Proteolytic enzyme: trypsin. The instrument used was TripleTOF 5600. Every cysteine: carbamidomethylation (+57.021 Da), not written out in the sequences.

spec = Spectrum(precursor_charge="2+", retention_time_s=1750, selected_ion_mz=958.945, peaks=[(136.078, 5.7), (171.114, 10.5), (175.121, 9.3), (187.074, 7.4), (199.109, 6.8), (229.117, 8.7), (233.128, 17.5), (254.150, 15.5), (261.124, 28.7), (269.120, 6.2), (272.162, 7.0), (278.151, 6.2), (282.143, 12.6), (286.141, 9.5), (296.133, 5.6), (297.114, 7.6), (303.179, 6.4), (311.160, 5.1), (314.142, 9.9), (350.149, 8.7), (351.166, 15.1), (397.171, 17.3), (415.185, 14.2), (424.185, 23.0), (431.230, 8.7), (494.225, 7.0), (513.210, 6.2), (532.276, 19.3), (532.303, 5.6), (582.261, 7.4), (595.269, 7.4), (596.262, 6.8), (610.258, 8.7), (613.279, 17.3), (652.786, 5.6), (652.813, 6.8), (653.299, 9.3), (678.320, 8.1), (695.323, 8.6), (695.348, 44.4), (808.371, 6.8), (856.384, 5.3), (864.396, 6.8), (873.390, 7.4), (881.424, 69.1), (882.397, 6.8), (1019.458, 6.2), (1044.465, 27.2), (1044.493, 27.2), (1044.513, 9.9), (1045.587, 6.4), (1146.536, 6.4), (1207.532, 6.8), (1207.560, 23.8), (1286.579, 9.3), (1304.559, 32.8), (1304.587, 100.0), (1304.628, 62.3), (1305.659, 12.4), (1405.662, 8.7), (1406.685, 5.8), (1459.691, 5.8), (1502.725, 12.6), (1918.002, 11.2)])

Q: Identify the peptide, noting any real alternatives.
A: EGIDPTPYYWYTQQR, 0.99

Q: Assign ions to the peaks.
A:
- immonium Y, 136.078
- int. GI, 171.114
- y1, 175.121
- b2, 187.074
- int. PT, 199.109
- int. PY-CO, 233.128
- int. PY, 261.124
- a3, 272.162
- b3-H2O, 282.143
- int. GID, 286.141
- y2, 303.179
- int. YW, 350.149
- b4-H2O, 397.171
- b4, 415.185
- y3, 431.230
- b5-H2O, 494.225
- y4, 532.276
- b6-H2O, 595.269
- b6, 613.279
- y9(2+), 652.813
- y5-NH3, 678.320
- y5, 695.348
- int. PTPYYW, 808.371
- y6-NH3, 864.396
- b8, 873.390
- y6, 881.424
- y7, 1044.493
- y8, 1207.560
- y9-H2O, 1286.579
- y9, 1304.587
- y10, 1405.662
- y11, 1502.725